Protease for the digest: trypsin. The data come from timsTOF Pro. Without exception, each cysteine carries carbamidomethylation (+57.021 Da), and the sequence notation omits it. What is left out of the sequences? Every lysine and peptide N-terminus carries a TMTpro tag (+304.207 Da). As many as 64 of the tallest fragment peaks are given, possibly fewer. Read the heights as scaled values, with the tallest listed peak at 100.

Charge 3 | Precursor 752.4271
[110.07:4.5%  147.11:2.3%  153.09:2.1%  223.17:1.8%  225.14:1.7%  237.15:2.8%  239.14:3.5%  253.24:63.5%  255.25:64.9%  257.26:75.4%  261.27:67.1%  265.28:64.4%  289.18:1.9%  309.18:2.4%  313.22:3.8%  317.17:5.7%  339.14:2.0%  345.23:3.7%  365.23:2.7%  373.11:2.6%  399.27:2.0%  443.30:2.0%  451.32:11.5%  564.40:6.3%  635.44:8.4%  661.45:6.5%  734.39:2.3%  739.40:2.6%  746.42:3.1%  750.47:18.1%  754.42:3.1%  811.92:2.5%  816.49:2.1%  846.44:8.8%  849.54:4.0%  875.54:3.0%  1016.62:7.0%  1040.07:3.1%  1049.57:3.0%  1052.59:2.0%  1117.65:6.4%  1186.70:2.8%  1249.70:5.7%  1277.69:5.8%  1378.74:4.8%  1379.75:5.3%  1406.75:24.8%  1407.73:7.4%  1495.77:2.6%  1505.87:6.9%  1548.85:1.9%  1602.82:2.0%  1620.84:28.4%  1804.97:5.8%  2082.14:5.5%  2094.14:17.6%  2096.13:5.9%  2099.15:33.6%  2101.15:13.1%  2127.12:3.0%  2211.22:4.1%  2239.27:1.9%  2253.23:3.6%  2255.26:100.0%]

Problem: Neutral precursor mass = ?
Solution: Neutral mass = 3 × (m/z − 1.00728) = 2254.259 Da.

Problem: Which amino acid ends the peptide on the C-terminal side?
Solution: Lysine, symbol K.

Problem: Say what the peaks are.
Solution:
451.32 → y1 +K
564.40 → y2 +L
635.44 → y3 +A
750.47 → y4 +D
849.54 → y5 +V
816.49 → b4
1016.62 → b6 +SL
1117.65 → b7 +T
1277.69 → b8 +C
1406.75 → b9 +E
1620.84 → b11 +VD
846.44 → b12^2 +A
1804.97 → b13 +L
1602.82 → b11-H2O
1249.70 → a8
1378.74 → a9
746.42 → prec-H2O^3
2255.26 → prec
1379.75 → a9 M+1

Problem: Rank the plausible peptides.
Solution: RQVQSLTCEVDALK, probability 99%